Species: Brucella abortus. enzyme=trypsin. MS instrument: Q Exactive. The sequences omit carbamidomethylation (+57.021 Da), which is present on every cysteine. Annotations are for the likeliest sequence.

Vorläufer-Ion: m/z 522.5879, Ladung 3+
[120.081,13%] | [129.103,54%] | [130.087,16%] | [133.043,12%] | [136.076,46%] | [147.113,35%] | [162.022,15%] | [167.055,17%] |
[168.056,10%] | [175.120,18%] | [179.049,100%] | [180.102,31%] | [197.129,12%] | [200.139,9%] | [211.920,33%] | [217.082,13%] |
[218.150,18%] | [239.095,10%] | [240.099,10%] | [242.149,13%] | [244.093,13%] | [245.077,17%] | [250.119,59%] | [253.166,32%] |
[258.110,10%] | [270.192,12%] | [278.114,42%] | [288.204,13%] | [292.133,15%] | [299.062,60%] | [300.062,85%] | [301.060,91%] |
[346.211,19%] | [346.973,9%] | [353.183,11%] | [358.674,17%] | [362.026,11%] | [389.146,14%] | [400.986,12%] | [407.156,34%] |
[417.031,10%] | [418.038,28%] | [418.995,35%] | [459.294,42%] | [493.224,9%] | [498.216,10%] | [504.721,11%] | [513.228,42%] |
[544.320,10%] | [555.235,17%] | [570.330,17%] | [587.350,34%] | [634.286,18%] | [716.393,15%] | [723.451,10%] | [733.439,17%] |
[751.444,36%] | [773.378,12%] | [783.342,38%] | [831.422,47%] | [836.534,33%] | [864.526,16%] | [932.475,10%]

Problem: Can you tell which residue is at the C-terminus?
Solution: Lysine, i.e. K.

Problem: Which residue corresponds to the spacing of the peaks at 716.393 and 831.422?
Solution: Observed 115.029, residue mass 115.027, matched to aspartate (D).

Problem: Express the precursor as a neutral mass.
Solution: 1564.742 Da, which is the difference m/z − 1.00728 multiplied by 3.

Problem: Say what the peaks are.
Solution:
147.11	y1
218.15	y2
346.21	y3
459.29	y4
587.35	y5
716.39	y6
831.42	y7
932.48	y8
278.11	b2
407.16	b3
634.29	b5
129.10	y1-H2O
130.09	y1-NH3
200.14	y2-H2O
570.33	y5-NH3
389.15	b3-H2O
250.12	a2
136.08	imm. Y

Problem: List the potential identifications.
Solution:
  NYENLTDEQLQAK, very high, 99%